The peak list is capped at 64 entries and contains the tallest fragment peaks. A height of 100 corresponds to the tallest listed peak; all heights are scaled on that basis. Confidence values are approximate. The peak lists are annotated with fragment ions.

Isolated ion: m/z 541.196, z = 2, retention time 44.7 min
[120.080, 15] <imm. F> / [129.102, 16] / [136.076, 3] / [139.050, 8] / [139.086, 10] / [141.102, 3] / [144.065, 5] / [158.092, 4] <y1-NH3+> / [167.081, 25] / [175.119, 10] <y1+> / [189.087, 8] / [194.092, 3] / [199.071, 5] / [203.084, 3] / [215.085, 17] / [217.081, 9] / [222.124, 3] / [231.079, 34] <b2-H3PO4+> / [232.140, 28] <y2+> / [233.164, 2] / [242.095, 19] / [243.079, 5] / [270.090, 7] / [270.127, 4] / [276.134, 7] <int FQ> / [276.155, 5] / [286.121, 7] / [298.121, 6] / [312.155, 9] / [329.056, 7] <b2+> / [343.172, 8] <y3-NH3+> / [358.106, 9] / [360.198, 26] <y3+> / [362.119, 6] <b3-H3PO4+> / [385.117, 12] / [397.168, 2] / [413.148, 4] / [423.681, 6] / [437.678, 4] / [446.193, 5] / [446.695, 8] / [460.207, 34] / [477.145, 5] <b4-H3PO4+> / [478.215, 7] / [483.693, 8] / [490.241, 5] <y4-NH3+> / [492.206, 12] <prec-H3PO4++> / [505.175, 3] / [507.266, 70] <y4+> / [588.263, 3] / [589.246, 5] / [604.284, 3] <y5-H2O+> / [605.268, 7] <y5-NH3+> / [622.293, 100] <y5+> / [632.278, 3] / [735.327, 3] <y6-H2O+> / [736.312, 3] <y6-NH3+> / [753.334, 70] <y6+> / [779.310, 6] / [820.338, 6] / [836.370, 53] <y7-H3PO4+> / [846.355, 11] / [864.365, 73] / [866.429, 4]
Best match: M(ox)T(ph)MDFQGR
Confidence: 99%
Modified residues: oxidation on M1 and phosphorylation on T2 | Chemical formula: C40H65N12O17PS2 | Monoisotopic mass: 1080.3770 Da

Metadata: The study covers Homo sapiens and Doryteuthis pealeii. The peptides come from proteins digested with trypsin. The measurements used Orbitrap Exploris 480 as the mass spectrometer and HCD for fragmentation.